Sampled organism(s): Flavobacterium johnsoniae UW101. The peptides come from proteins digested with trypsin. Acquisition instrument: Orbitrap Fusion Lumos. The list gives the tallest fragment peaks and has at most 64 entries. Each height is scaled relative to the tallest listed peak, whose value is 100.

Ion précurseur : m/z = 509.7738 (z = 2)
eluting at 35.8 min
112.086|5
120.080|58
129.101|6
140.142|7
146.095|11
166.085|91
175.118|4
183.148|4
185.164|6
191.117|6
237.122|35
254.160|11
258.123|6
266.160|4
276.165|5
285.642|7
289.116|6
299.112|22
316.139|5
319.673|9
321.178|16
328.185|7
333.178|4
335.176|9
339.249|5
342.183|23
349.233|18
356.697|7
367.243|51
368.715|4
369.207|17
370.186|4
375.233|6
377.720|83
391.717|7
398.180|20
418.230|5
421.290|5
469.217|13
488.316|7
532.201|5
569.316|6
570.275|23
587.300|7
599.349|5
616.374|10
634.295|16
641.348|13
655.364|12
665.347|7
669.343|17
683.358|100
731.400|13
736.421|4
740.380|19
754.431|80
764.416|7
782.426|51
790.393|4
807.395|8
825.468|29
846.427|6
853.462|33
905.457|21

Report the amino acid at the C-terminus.
It is phenylalanine (F).

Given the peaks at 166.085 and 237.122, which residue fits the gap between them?
The separation is 71.037, consistent with alanine (A) at residue mass 71.037.

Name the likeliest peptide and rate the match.
LPRW(+15.99)NVAF
Assignment confidence: 0.90

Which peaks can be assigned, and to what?
b5: 683.36
y1: 166.09
a6: 754.43
imm(F): 120.08
b3: 367.24
b6: 782.43
y2: 237.12
b7: 853.46
a7: 825.47
int(PRW(+15.99)N): 570.28
b5^2: 342.18
y7: 905.46
int(PRW(+15.99)NVA): 740.38
b3-18: 349.23
int(PRW(+15.99)NV): 669.34
a5: 655.36
int(PR): 254.16
b6^2: 391.72
b5-18: 665.35
b6-18: 764.42
b4: 569.32
imm(R-17): 112.09
a3: 339.25
b7-18^2: 418.23
a2: 183.15
b5-18^2: 333.18